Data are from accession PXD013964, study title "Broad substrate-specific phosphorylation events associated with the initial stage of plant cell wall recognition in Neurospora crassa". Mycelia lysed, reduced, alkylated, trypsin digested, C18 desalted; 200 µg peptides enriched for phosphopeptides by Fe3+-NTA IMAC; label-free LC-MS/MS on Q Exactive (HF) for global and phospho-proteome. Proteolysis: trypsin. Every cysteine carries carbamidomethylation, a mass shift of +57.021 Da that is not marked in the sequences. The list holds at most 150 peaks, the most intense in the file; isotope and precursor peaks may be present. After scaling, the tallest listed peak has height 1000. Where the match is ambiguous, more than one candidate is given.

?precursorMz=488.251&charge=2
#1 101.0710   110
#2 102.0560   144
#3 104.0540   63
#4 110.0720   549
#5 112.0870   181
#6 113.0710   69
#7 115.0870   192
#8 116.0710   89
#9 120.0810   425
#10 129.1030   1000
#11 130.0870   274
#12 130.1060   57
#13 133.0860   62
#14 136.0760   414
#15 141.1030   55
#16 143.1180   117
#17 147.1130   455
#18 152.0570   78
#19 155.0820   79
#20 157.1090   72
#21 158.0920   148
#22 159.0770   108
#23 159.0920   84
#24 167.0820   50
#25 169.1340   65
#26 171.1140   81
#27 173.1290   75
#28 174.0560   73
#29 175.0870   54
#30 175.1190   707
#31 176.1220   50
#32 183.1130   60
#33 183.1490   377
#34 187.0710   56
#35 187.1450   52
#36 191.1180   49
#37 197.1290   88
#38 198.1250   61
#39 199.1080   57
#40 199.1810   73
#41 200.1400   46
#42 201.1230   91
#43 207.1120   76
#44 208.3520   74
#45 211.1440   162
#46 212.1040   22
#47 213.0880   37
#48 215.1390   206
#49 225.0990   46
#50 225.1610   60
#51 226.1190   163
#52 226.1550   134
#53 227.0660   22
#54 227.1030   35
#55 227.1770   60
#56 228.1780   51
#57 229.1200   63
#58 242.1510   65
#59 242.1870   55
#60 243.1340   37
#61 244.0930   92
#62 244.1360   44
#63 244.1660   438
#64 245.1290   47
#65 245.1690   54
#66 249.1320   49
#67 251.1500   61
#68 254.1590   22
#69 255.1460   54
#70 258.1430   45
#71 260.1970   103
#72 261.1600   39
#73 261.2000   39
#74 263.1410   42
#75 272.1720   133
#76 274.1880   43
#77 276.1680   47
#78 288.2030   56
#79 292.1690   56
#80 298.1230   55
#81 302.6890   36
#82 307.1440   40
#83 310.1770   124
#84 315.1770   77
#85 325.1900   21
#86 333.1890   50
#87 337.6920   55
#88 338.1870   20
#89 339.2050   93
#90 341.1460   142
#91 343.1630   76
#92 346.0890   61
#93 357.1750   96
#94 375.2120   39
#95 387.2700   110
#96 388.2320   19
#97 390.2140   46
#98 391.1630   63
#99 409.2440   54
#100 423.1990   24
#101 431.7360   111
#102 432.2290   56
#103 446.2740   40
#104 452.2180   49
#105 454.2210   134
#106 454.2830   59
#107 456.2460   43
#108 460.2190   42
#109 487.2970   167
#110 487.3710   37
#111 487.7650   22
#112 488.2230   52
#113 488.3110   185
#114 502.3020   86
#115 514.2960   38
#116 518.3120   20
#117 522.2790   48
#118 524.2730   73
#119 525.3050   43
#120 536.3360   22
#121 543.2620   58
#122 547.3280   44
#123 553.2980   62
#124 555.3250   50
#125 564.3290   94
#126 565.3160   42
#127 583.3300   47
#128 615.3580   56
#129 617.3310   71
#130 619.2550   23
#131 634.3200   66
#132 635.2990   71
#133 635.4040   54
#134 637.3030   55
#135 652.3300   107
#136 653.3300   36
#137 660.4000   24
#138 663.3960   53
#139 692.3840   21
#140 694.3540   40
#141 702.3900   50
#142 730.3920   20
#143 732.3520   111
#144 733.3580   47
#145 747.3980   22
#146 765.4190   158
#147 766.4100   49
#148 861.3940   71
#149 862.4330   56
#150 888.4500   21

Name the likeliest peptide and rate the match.
LPQDFMPK
Estimated confidence: 99%
Runners-up: n/a

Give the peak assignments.
101.0710 [imm. Q], 104.0540 [imm. M], 120.0810 [imm. F], 129.1030 [y1-H2O], 130.0870 [y1-NH3], 130.1060 [y1-H2O 13C], 147.1130 [y1], 183.1490 [a2], 211.1440 [b2], 226.1550 [y2-H2O], 244.1660 [y2], 245.1690 [y2 13C], 339.2050 [b3], 341.1460 [PQD internal], 375.2120 [y3], 391.1630 [QDF internal], 423.1990 [y7-NH3++], 454.2210 [b4], 522.2790 [y4], 619.2550 [PQDFM internal], 637.3030 [y5], 732.3520 [b6], 733.3580 [b6 13C]

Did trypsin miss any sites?
Zero missed sites.

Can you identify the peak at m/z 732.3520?
The peak at m/z 732.3520 is b6: the first 6 residues (LPQDFM), charge 1+.